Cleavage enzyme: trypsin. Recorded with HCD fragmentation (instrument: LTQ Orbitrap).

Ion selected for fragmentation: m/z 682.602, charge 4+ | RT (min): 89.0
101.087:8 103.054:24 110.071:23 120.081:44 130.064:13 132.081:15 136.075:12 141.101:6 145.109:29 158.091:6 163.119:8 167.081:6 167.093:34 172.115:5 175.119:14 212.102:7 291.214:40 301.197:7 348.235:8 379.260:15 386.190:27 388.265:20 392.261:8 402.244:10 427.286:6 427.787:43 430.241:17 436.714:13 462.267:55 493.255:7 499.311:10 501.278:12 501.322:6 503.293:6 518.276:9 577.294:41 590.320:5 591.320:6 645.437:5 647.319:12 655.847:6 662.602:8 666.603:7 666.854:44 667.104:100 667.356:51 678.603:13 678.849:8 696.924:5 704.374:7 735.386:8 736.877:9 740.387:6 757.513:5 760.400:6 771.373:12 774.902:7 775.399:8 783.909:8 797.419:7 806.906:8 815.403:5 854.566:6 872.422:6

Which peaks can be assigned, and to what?
462.27: y4 | 577.29: y5 | 145.11: cleaved tag | 386.19: y6^2 | 110.07: immonium H | 175.12: y1 | 436.71: y7^2 | 771.37: y6 | 136.08: immonium Y | 647.32: b4 | 518.28: b3 | 666.60: precursor-CH4SO^4 | 493.26: y8^2 | 760.40: b5 | 158.09: y1-NH3 | 872.42: y7 | 815.40: b11^2 | 590.32: b7^2

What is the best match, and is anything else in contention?
(+144.10)-MLEEIM(+15.99)K(+144.10)YEASILTH(+57.02)DSSIR (confidence 90%)

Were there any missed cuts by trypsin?
1: after K7.

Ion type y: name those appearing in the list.
y1, y4, y5, y6, y7 and y8.

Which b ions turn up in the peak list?
b3, b4, b5, b7 and b11.